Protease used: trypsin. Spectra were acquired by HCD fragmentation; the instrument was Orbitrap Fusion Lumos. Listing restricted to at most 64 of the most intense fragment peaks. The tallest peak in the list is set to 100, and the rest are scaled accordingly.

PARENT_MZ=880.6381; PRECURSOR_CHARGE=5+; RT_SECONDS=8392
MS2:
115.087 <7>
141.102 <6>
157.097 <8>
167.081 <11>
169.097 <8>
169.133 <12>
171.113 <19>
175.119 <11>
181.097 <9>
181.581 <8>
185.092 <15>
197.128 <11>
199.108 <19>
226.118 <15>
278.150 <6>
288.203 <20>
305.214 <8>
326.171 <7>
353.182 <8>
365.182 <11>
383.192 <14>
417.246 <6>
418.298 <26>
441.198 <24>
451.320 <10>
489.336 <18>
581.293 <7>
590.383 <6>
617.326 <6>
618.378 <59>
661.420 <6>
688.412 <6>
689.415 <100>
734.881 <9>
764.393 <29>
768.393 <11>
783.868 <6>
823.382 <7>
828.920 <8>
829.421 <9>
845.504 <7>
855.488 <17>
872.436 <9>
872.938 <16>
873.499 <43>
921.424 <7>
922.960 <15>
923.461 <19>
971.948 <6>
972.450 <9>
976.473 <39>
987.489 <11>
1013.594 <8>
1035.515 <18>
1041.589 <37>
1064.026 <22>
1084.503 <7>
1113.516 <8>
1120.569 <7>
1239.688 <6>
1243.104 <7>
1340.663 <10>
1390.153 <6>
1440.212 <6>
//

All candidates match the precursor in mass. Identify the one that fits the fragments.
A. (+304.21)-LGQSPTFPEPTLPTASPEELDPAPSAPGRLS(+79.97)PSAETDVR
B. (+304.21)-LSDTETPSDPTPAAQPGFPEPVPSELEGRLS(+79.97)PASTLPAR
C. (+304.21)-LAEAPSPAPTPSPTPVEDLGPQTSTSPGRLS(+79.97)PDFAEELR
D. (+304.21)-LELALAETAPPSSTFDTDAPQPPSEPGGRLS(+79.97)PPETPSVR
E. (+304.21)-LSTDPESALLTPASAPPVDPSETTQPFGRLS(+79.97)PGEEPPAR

Answer: C
The number of matched b and y ions is 2 for A, 2 for B, 17 for C, 2 for D and 2 for E.

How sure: high, 98%
Annotation: int. AP-CO (141.102); int. PS-CO (157.097); int. PS-H2O (167.081); int. AP (169.097); int. PV-CO (169.133); int. LG (171.113); y1 (175.119); int. PT-H2O (181.097); int. PS (185.092); int. PV (197.128); int. PT (199.108); int. PQ (226.118); y2 (288.203); cleaved tag (305.214); int. PVE (326.171); int. APSP (353.182); int. PTPS (383.192); y3 (417.246); b1 (418.298); int. PVED (441.198); b2 (489.336); int. PTPSPT (581.293); a3 (590.383); y5 (617.326); b3 (618.378); a4 (661.420); b4 (689.415); y13-H3PO4^2 (734.881); y6 (764.393); y13^2 (783.868); y15-H3PO4^2 (828.920); y15-H3PO4^2 iso1 (829.421); a6 (845.504); b6-H2O (855.488); y16-H3PO4^2 (872.436); y16-H3PO4^2 iso1 (872.938); b6 (873.499); y16^2 (921.424); y17-H3PO4^2 (922.960); y17-H3PO4^2 iso1 (923.461); y17^2 (971.948); y17^2 iso1 (972.450); y8 (976.473); a8 (1013.594); y19-H3PO4^2 (1035.515); b8 (1041.589); y20-H3PO4^2 (1064.026); y19^2 (1084.503); y21-H3PO4^2 (1120.569); b10 (1239.688); y25-H3PO4^2 (1340.663)